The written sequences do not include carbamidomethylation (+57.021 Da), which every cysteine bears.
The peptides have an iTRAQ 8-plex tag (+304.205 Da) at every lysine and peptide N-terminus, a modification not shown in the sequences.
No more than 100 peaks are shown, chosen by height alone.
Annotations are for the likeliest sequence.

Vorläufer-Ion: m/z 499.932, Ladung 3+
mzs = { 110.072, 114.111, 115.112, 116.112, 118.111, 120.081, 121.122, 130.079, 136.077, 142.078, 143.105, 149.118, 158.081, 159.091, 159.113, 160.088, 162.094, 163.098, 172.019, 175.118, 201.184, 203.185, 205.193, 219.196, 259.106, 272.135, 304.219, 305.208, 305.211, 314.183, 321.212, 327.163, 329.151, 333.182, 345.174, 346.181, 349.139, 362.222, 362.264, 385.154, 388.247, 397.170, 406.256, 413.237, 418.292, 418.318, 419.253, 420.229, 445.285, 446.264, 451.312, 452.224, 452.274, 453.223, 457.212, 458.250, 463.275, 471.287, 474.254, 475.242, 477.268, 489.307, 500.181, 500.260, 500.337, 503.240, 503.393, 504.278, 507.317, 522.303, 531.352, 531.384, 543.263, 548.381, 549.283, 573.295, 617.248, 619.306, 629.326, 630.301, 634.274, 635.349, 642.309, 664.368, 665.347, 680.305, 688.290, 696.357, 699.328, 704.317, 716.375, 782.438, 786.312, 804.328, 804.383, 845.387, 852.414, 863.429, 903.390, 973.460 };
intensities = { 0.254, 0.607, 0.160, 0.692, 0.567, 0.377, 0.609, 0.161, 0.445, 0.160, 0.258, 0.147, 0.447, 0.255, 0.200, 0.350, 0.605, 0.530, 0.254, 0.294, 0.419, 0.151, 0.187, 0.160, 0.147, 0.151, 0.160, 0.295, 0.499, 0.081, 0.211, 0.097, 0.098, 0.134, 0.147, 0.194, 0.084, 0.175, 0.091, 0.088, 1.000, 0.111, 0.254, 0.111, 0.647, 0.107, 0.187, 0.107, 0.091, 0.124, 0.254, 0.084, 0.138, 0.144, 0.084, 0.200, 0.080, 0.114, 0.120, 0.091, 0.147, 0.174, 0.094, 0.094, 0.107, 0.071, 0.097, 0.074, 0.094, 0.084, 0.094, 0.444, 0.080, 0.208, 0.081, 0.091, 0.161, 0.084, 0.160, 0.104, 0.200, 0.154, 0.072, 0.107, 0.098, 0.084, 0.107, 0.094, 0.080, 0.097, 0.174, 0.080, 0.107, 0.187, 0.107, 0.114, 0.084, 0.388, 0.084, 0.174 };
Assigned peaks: 114.111 = reporter, 115.112 = reporter, 116.112 = reporter, 118.111 = reporter, 121.122 = reporter, 175.118 = y1, 272.135 = y2-NH3, 305.211 = tag ion, 329.151 = y3-NH3, 346.181 = y3, 418.292 = b1, 457.212 = y4-NH3, 503.393 = a2, 531.384 = b2, 617.248 = y5-NH3, 634.274 = y5
First choice: LLVSM(ox)CQGNR
P(correct): 90%
Calculated mass: 1496.7746 Da; Explained intensity: 27%; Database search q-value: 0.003; Neutral mass: 1496.774 Da

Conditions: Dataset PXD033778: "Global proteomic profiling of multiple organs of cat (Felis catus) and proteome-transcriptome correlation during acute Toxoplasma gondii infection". The sample analysed here came from Felis catus. Recorded for this sample: time: 7 days post-infection. Digestion was done with trypsin. The mass spectrometer used for acquisition was TripleTOF 5600.